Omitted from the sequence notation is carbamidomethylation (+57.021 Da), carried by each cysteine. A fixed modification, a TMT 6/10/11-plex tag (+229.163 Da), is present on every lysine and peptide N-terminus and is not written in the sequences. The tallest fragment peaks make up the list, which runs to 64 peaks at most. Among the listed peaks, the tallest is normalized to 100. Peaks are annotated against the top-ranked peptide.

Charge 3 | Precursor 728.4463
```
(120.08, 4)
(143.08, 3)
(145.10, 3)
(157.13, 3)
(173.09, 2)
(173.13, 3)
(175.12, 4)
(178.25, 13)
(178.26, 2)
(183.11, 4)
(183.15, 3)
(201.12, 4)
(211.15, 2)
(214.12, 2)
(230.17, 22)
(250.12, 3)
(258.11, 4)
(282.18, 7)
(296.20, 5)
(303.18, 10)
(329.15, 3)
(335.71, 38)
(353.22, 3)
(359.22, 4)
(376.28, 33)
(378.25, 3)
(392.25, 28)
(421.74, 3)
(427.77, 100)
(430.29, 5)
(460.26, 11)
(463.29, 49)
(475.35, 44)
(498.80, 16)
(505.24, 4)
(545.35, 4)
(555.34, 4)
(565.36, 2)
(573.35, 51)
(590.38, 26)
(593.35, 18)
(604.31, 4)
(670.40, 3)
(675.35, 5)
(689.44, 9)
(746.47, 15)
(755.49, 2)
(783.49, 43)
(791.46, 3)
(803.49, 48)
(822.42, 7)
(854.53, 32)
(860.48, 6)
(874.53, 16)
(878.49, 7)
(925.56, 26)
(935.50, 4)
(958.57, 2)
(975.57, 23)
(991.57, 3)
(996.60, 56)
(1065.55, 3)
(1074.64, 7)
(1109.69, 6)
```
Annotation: 376.28: y1 +K, 475.35: y2 +V, 590.38: y3 +D, 689.44: y4 +V, 746.47: y5 +G, 803.49: y6 +G, 874.53: y7 +A, 975.57: y8 +T, 1074.64: y9 +V, 359.22: b1 +E, 460.26: b2 +T, 573.35: b3 +L, 670.40: b4 +P, 783.49: b5 +L, 854.53: b6 +A, 925.56: b7 +A, 996.60: b8 +A, 1109.69: b9 +I, 555.34: b3-H2O, 545.35: a3, 755.49: a5, 143.08: int. AA, 145.10: int. TA-CO, 173.09: int. TA, 173.13: int. VT-CO, 183.11: int. VT-H2O, 183.15: int. LP-CO, 201.12: int. VT, 211.15: int. LP, 214.12: int. AAA, 282.18: int. PLA, 329.15: int. GGVD, 353.22: int. PLAA, 230.17: tag ion
Peptide: ETLPLAAAIVTAGGVDVK
Est. probability: 99%
Mods: only the fixed ones
Monoisotopic mass: 2182.2979 Da
Backbone bonds with an ion: 17 of 17
Protein: HI0933 family protein (Dhaf_3399, B8FPI5)
Protein's organism: Desulfitobacterium hafniense
Observed mass: 2182.317 Da
Order not fixed by the main ion series: none

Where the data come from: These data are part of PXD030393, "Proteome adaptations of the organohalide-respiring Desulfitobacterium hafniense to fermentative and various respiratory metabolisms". This sample is of Desulfitobacterium hafniense DCB-2 origin. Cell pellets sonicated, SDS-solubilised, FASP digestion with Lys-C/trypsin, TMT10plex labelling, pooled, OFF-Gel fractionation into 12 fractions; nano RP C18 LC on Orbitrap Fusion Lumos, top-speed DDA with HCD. Sample conditions: strain: DCB-2; material: cells; extract: OFF-Gel peptide fraction; fraction: 01. The peptides result from digestion with trypsin. Fragment spectra were generated by HCD and measured on Orbitrap Fusion Lumos.